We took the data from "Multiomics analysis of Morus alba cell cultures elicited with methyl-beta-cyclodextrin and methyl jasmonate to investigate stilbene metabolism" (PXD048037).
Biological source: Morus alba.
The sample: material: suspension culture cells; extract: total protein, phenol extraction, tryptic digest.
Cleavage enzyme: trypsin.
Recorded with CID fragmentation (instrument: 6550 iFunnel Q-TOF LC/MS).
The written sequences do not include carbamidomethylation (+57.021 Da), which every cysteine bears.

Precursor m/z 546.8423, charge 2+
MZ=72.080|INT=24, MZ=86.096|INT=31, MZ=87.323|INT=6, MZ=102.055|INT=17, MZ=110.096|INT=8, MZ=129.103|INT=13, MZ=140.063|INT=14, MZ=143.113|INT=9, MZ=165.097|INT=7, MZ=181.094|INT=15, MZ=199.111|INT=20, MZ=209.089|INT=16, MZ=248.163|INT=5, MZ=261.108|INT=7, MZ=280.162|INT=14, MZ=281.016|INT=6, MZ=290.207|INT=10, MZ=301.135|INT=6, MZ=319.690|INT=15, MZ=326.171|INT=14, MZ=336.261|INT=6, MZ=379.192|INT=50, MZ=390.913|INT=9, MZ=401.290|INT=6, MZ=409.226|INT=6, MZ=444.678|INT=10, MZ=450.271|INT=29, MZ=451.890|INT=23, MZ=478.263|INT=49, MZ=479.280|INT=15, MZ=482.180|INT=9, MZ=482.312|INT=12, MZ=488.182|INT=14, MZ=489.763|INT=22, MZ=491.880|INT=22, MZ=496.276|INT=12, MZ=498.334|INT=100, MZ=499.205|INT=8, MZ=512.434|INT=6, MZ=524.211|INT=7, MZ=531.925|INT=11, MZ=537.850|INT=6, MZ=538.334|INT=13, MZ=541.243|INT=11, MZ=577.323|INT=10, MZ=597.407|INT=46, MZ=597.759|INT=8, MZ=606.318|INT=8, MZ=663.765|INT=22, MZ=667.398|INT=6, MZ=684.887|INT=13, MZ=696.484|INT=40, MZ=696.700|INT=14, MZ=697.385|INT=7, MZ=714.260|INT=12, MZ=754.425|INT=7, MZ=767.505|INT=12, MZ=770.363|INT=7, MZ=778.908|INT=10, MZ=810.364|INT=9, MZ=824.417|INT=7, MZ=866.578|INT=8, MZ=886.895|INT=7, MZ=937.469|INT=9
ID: EPVAVVPILR
Confidence in the match: 99%
Modified residues: none
Elemental formula: C51H89N13O13
Error: -0.2 ppm
Cleavages seen: 7 of 9
Source protein: uracil phosphoribosyltransferase (L484_016969, W9QG49)
Protein positions: 151-160
Measured neutral mass: 1091.670 Da
Stretches of unproven order: I8-R10
Ion assignments: 72.080: Imm-V, 86.096: Imm-L/I, 102.055: a1+, 199.111: a2+, 209.089: b2-H2O+, 326.171: b3+, 379.192: b4-H2O+, 401.290: y3+, 478.263: b5-H2O+, 482.312: y9++, 496.276: b5+, 498.334: y4+, 538.334: p-NH3++, 597.407: y5+, 696.484: y6+, 767.505: y7+, 866.578: y8+